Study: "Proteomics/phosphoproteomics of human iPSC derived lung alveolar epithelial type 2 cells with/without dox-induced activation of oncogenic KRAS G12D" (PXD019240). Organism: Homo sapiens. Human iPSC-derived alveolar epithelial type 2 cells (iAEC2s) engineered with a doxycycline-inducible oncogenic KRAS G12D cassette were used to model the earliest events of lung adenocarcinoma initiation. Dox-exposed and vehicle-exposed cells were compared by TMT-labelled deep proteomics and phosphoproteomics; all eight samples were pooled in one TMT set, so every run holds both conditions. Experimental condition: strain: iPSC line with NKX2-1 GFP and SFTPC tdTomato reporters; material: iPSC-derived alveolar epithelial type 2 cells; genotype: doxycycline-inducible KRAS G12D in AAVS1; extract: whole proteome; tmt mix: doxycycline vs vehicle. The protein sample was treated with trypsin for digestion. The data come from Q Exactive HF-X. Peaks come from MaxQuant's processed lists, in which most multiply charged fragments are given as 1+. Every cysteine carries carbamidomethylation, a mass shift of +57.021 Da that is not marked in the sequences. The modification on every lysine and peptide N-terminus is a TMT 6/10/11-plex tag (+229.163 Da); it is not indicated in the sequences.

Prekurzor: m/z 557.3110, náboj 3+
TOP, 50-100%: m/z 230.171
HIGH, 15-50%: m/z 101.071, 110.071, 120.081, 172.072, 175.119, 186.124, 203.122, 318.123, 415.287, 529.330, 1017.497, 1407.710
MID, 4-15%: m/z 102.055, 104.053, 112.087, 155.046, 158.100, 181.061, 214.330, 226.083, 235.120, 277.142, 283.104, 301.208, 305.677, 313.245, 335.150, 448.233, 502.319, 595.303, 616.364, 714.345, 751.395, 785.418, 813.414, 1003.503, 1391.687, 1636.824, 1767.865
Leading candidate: AISGLEQDQPARR (toss-up)
Fragment annotation:
imm. Q	101.07
imm. E	102.06
imm. R-NH3	112.09
y1+	175.12
whole tag	230.17
b1+	301.21
y5-NH3++	305.68